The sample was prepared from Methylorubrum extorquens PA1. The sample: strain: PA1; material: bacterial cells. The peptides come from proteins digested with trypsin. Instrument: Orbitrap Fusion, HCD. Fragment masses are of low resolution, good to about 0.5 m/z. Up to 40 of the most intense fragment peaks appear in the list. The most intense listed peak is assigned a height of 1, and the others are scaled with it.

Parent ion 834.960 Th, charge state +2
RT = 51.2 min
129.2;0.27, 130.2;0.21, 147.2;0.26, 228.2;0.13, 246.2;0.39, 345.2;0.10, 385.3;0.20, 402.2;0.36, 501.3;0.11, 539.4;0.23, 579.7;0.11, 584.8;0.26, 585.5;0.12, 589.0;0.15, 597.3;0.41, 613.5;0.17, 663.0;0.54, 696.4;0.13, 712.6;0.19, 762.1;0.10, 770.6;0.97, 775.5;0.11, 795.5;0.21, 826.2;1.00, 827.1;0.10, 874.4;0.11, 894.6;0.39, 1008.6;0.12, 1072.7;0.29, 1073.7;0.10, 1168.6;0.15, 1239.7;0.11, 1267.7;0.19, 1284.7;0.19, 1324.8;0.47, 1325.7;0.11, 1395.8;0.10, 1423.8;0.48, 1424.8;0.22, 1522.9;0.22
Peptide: DVRPDVVLNC(cam)VGVVK
Chance of being right: 95%
Matched intensity: 65%
Protein: dTDP-4-dehydrorhamnose reductase (TK0001_1611, A0A2N9ALN2)
Protein positions: 56-70
Taxon: Methylorubrum extorquens
Neutral mass: 1667.905 Da
Order not fixed by the main ion series: D1-L8
Peak identities:
129.2;0.27 = y_1-H2O, 130.2;0.21 = none, 147.2;0.26 = y_1, 228.2;0.13 = y_2-H2O, 246.2;0.39 = y_2, 345.2;0.10 = y_3, 385.3;0.20 = y_4-NH3, 402.2;0.36 = y_4, 501.3;0.11 = y_5, 539.4;0.23 = none, 579.7;0.11 = none, 584.8;0.26 = b_10++, 585.5;0.12 = none, 589.0;0.15 = none, 597.3;0.41 = none, 613.5;0.17 = none, 663.0;0.54 = b_12++, 696.4;0.13 = none, 712.6;0.19 = b_13++, 762.1;0.10 = b_14++, 770.6;0.97 = none, 775.5;0.11 = y_7, 795.5;0.21 = none, 826.2;1.00 = parent-H2O++, 827.1;0.10 = none, 874.4;0.11 = none, 894.6;0.39 = b_8, 1008.6;0.12 = b_9, 1072.7;0.29 = none, 1073.7;0.10 = none, 1168.6;0.15 = b_10, 1239.7;0.11 = a_11, 1267.7;0.19 = b_11, 1284.7;0.19 = none, 1324.8;0.47 = b_12, 1325.7;0.11 = b_12 isotope, 1395.8;0.10 = a_13, 1423.8;0.48 = b_13, 1424.8;0.22 = b_13 isotope, 1522.9;0.22 = b_14